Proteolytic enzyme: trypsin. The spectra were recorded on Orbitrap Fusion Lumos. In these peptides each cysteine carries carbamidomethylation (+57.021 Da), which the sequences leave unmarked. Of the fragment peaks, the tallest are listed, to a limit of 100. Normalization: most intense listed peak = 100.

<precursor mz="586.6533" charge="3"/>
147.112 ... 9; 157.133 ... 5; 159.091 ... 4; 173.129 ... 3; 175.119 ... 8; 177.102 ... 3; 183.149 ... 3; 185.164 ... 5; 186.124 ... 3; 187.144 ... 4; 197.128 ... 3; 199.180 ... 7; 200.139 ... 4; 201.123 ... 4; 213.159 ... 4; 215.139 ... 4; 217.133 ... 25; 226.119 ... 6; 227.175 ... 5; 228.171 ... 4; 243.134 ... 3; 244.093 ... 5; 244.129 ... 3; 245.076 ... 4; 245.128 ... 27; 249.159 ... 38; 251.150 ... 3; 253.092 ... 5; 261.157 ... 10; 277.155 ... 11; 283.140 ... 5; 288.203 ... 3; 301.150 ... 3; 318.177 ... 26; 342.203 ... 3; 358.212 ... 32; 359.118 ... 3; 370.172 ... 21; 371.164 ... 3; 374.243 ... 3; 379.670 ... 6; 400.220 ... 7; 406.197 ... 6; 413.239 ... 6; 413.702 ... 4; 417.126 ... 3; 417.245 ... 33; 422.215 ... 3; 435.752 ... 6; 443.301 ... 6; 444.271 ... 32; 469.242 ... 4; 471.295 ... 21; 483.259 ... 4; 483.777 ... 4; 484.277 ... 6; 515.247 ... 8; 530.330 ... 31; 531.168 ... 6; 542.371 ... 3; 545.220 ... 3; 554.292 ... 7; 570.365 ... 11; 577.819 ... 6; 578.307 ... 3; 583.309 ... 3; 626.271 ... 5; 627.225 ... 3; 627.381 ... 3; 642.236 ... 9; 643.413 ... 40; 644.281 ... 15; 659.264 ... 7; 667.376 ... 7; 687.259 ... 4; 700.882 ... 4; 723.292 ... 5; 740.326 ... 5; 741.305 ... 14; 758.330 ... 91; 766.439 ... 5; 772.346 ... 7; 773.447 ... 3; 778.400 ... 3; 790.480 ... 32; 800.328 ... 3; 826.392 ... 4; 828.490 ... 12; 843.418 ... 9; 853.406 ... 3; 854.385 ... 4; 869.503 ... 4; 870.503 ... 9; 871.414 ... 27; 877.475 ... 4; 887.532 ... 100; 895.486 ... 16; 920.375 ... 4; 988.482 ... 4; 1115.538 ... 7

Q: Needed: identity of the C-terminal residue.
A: Lysine, i.e. K.

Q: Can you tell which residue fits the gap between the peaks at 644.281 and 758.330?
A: Gap 114.049: asparagine (N), residue mass 114.043.

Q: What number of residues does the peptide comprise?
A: The peptide is 16 residues long.

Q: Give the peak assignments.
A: 147.112 y1 +K, 261.157 y2 +N, 318.177 y3 +G, 417.245 y4 +V, 530.330 y5 +L, 643.413 y6 +L, 790.480 y7 +F, 887.532 y8 +P, 444.271 y8^2, 228.171 b2 +VK, 400.220 b4 +GD, 515.247 b5 +D, 644.281 b6 +E, 758.330 b7 +N, 379.670 b7^2, 871.414 b8 +I, 1115.538 b10 +PF, 244.129 y2-NH3, 301.150 y3-NH3, 773.447 y7-NH3, 870.503 y8-NH3, 435.752 y8-NH3^2, 626.271 b6-H2O, 740.326 b7-H2O, 741.305 b7-NH3, 853.406 b8-H2O, 854.385 b8-NH3, 843.418 a8, 185.164 int(LV-CO), 186.124 int(KG), 199.180 int(LL-CO), 213.159 int(LV), 217.133 int(PF-CO), 227.175 int(LL), 244.093 int(EN), 245.076 int(DE), 245.128 int(PF), 358.212 int(IPF), 359.118 int(DEN), 374.243 int(FLL), 417.126 int(GDDE), 471.295 int(IPFL), 570.365 int(PFLLV)

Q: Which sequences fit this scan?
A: VKGDDENIPFLLVGNK
Certainty: 99%

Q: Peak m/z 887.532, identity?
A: The ion at m/z 887.532 is y8, corresponding to the last 8 residues (PFLLVGNK), charge 1+.

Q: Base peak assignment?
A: m/z 887.532: y8, the last 8 residues (PFLLVGNK), charge 1+.

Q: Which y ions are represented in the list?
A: y1, y2, y3, y4, y5, y6, y7 and y8.

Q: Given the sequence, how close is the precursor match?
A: The expected m/z is 586.6526, making the error +1.2 ppm.